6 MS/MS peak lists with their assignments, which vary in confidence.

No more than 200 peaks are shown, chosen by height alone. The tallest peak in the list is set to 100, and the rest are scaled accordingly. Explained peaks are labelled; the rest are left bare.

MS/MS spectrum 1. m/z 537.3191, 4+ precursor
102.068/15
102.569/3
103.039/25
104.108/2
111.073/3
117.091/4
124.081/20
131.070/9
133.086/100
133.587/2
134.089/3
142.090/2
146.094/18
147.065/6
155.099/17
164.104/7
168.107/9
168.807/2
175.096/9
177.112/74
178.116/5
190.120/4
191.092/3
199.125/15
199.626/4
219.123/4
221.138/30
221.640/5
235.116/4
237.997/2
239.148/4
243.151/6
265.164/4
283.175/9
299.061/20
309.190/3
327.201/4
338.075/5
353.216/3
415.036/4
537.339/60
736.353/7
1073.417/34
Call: unidentified

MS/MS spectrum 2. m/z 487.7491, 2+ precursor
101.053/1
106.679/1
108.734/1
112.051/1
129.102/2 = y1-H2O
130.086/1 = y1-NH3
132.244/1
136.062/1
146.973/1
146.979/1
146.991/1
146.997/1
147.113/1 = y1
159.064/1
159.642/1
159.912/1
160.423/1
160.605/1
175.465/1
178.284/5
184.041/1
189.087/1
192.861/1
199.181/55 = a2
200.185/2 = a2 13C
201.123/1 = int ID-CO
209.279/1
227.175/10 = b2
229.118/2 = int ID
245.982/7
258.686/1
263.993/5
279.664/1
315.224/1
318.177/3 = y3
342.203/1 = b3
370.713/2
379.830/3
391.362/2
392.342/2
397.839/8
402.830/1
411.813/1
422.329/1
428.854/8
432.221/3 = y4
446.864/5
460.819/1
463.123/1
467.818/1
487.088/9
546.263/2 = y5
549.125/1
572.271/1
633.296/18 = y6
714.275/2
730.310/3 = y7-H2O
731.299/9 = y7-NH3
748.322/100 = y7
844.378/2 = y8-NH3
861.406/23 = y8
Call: IIDSNNNGK, probability 98%
Elemental formula: C39H67N13O16; Precursor error: +0.8 ppm; Protein match: EF-hand domain-containing protein (A0A913YYZ9)

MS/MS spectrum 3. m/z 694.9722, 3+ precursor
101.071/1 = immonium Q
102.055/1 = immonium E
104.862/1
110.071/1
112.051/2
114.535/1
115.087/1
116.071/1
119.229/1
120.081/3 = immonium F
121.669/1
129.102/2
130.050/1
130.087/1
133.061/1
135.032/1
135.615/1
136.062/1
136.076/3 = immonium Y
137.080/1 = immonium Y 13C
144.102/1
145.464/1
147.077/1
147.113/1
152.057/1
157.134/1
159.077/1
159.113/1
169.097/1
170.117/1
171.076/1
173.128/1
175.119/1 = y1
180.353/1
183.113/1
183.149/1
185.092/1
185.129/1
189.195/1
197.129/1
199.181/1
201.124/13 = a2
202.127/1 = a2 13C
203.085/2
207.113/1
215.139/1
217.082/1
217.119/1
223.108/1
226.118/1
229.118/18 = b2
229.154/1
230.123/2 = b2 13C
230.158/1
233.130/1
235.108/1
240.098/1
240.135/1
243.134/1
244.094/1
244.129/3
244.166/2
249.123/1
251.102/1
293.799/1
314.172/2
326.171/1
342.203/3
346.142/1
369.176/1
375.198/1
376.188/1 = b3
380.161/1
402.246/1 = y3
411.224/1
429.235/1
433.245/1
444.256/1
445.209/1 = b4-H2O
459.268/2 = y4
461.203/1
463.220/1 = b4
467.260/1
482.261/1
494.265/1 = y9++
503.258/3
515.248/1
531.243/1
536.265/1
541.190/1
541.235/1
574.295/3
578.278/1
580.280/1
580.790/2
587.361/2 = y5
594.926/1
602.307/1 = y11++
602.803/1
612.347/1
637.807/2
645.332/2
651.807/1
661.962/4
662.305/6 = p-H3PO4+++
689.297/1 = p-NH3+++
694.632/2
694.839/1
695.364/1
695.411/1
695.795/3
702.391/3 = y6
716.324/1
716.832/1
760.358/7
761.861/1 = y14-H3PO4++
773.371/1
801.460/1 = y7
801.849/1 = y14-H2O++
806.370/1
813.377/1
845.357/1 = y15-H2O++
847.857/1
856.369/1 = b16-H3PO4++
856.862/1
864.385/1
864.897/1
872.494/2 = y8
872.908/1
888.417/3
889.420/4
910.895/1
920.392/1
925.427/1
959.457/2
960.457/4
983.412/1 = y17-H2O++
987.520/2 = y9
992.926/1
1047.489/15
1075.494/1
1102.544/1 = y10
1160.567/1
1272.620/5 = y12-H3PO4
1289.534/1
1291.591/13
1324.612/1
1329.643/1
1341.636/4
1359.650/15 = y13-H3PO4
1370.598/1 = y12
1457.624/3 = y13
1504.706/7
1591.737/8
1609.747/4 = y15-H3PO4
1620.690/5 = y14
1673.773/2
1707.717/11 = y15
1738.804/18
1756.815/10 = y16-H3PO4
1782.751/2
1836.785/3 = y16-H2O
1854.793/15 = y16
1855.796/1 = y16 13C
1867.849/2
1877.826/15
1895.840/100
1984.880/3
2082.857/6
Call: VEFSYSS(+79.97)TDDAVDKGQVR, probability 60%; alternatively VEFSYSST(+79.97)DDAVDKGQVR, probability 25%; alternatively VEFSYS(+79.97)STDDAVDKGQVR, probability 15%
Localization is not certain.
Protein match: Ig-like domain-containing protein (A0A913Y702)

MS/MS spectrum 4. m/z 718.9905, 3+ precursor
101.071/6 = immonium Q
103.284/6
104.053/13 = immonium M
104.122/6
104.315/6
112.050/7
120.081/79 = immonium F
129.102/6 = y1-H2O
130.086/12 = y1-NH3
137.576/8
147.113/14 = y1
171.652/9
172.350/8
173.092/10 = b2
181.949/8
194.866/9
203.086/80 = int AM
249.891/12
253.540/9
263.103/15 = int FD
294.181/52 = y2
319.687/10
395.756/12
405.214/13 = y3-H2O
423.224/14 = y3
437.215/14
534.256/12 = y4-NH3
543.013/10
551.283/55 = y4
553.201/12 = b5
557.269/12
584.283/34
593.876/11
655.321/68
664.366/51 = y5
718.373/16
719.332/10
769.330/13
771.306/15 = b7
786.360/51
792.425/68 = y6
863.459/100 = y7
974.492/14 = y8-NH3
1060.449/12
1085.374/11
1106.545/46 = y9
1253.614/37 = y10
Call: ATS(+79.97)NVFAMFDQAQIQEFK, probability 90%; alternatively AT(+79.97)SNVFAMFDQAQIQEFK, probability 10%
Localization is not certain.
Elemental formula: C93H140N23O32PS; Precursor error: +0.2 ppm

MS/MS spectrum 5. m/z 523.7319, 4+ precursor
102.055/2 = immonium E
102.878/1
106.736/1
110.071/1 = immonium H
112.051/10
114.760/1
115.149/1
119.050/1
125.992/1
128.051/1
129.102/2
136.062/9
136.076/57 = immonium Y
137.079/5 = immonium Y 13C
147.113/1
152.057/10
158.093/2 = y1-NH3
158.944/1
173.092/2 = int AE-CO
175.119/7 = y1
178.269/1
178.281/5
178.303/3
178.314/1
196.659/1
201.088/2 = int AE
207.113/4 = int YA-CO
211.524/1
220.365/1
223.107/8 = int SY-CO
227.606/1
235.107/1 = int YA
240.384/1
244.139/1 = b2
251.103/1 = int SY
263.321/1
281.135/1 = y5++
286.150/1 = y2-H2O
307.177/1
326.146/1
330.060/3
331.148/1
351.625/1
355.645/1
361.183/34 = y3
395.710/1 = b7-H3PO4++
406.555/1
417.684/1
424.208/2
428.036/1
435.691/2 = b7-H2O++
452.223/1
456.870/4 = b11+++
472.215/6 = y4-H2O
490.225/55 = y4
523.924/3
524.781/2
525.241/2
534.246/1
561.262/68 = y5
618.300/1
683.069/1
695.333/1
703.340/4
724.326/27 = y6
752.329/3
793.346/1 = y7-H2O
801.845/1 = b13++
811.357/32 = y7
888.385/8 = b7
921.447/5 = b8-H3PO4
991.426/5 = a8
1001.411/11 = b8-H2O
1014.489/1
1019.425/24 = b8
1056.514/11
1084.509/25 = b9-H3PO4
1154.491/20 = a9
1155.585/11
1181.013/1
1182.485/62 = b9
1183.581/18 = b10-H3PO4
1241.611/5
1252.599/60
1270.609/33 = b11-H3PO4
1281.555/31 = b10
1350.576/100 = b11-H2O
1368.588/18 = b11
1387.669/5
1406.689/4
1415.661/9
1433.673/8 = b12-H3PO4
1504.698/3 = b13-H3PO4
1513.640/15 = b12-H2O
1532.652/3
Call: RSS(+79.97)RPHSMYVSYAEGER, probability 75%; alternatively RS(+79.97)SRPHSMYVSYAEGER, probability 15%; alternatively RSSRPHS(+79.97)MYVSYAEGER, probability 10%
Localization is not certain.
Protein match: Uncharacterized protein (A0A913XQA7)

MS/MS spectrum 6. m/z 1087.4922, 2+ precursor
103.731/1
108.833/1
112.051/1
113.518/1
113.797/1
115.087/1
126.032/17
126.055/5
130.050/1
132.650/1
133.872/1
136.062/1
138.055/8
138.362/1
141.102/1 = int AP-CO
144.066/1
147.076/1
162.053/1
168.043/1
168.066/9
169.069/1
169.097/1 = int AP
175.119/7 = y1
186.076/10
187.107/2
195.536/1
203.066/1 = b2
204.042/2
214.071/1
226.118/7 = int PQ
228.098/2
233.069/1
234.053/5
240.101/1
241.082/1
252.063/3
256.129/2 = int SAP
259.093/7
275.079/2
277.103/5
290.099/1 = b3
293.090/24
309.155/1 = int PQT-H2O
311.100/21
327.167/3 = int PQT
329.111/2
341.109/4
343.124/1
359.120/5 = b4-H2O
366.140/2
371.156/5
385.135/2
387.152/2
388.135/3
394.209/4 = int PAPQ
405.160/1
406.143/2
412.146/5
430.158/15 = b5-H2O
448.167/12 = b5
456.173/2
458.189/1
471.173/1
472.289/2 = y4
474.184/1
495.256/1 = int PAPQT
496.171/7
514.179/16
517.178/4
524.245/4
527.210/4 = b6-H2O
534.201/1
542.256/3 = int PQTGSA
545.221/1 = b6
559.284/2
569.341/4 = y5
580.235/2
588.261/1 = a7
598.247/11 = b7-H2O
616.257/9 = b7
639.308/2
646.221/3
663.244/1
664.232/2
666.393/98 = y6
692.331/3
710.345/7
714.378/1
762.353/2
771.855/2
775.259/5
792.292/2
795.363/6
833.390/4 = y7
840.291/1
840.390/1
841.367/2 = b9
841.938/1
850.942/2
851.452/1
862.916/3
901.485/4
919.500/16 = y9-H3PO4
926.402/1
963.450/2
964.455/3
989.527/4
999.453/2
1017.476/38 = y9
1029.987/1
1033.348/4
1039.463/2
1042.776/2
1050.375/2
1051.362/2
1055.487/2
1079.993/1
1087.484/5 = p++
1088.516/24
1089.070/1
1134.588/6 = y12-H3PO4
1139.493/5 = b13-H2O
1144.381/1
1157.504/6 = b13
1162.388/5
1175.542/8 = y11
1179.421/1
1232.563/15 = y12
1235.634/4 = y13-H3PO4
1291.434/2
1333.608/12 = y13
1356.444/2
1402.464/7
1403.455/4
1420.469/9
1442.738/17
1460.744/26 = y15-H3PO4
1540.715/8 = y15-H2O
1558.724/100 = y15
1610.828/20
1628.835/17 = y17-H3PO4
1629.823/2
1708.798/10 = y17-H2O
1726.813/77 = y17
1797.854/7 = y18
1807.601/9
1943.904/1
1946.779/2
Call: SDSSAPAPQTGSAPSS(+79.97)PPPTVR, probability 98%
Elemental formula: C87H141N26O37P; Precursor error: +0.5 ppm; Protein match: PX domain-containing protein (A0A913XZK5)

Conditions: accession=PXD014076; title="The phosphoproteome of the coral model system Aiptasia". The analysed material came from Exaiptasia diaphana. Cleavage enzyme: trypsin. Fragment peaks have been charge-reduced to 1+ wherever their charge could be determined.